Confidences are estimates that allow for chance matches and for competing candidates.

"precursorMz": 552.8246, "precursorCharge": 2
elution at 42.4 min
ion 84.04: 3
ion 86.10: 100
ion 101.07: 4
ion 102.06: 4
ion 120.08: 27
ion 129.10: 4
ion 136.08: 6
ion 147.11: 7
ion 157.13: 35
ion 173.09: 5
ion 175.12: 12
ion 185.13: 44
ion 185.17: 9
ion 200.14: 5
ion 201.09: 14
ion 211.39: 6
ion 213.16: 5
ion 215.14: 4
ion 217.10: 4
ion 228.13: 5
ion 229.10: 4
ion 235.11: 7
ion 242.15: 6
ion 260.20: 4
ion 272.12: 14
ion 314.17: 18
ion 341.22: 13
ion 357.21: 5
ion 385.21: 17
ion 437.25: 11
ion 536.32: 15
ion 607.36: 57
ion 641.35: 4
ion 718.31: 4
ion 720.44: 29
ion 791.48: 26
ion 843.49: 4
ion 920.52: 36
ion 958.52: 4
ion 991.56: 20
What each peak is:
ion	m/z
immonium E-H2O	84.04
immonium L/I	86.10
immonium E	102.06
immonium Y	136.08
a2	157.13
internal AE-CO	173.09
y1	175.12
b2	185.13
internal AE	201.09
internal AEA	272.12
b3	314.17
a4	357.21
b4	385.21
y3	437.25
y4	536.32
y5	607.36
y6	720.44
y7	791.48
y8	920.52
y9	991.56
Peptide call: IAEAIAVYVR
Chance of being right: 99%
Lower-ranked matches: none
Mods: none | Precursor mass error: +0.7 ppm | Share of listed intensity explained: 79% | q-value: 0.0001 | Source protein: Uroporphyrinogen decarboxylase (hemE, P54224) | Protein's organism: Synechocystis sp. | Neutral mass: 1103.635 Da

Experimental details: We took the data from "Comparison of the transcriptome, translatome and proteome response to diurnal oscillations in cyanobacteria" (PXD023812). Taxonomy: Synechocystis sp. PCC 6803 substr. GT-I. The sample: strain: PCC 6803 substrain GT-I; material: cells; medium: BG-11; setting: turbidostat photobioreactor, artificial day-night light regime, 7% CO2. Cleavage enzyme: trypsin. Spectra were acquired by HCD fragmentation; the instrument was Q Exactive HF.